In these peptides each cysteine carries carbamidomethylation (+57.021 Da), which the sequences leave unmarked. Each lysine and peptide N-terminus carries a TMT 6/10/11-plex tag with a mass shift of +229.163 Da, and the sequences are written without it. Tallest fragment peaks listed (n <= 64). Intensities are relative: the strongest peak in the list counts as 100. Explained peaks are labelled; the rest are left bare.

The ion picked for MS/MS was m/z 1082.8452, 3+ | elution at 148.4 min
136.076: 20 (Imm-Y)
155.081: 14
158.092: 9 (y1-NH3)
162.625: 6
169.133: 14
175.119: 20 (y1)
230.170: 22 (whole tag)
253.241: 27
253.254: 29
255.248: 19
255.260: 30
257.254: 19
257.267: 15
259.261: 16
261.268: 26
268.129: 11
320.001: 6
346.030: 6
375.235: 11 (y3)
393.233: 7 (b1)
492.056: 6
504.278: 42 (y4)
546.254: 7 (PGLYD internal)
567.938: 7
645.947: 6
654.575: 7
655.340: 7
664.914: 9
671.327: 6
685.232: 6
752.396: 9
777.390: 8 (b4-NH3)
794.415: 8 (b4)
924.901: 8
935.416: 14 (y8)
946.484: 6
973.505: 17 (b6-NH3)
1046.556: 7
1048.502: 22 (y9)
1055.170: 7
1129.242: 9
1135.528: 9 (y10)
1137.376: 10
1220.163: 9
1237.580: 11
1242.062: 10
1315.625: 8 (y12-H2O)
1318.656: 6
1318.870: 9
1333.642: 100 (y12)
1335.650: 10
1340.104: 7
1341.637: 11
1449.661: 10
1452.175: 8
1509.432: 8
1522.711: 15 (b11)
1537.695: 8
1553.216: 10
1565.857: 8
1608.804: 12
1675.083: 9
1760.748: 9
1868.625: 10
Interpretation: YMNRPVMSCPGLYDPTSIMNADELSR [90%]
Mods: only the fixed ones; Calculated mass: 3245.5181 Da; Precursor error: -1.3 ppm; Intensity explained: 40%; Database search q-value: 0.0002; Protein: Protein cornichon (MGAL_10B019319, A0A8B6H650); Position in protein: 117-142; Organism: Mytilus galloprovincialis; Precursor neutral mass: 3245.514 Da

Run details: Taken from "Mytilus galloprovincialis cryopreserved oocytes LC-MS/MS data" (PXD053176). This sample is of Mytilus galloprovincialis origin. Sample details: material: oocytes; multiplexed conditions: seawater control, DMSO 1.5 M, ethylene glycol 1.5 M, each cryoprotectant with flash freezing or monitored slow freezing; fraction: 5. For digestion, trypsin was used. Acquisition was done on LTQ Orbitrap Elite.